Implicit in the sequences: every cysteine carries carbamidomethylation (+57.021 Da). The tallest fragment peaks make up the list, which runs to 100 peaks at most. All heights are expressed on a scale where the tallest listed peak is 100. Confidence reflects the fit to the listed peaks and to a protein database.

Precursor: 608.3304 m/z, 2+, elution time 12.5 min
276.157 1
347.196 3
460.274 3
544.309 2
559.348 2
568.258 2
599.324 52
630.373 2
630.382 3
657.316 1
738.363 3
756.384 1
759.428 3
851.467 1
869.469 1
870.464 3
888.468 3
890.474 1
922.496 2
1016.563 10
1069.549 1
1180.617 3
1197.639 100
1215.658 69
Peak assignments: y2 +EK = 276.157 | y3 +A = 347.196 | y4 +L = 460.274 | y5 +V = 559.348 | y6 +A = 630.382 | y7 +E = 759.428 | y8 +E = 888.468 | y9 +K = 1016.563 | y10^2 +A = 544.309 | b6 = 657.316 | b7 +V = 756.384 | b8 +L = 869.469 | b10 +AE = 1069.549 | y8-18 = 870.464 | b7-18 = 738.363 | b8-18 = 851.467 | b9-18 = 922.496 | precursor-18^2 = 599.324 | precursor = 1215.658
Suggested sequence: QAKEEAVLAEK
Confidence: 0.99
Not ruled out: none
Mods: none
Elemental formula: C52H90N14O19
Precursor error: -3.6 ppm
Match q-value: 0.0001
Taxon: Caulobacter vibrioides
Neutral mass: 1214.646 Da
Residues the ladder does not order: none

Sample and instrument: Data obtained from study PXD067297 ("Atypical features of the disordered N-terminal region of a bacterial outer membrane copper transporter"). The material is from Caulobacter vibrioides NA1000. Recorded for this sample: strain: NA1000; medium: PYE. The proteins underwent trypsin digestion. The measurements were made on timsTOF Pro.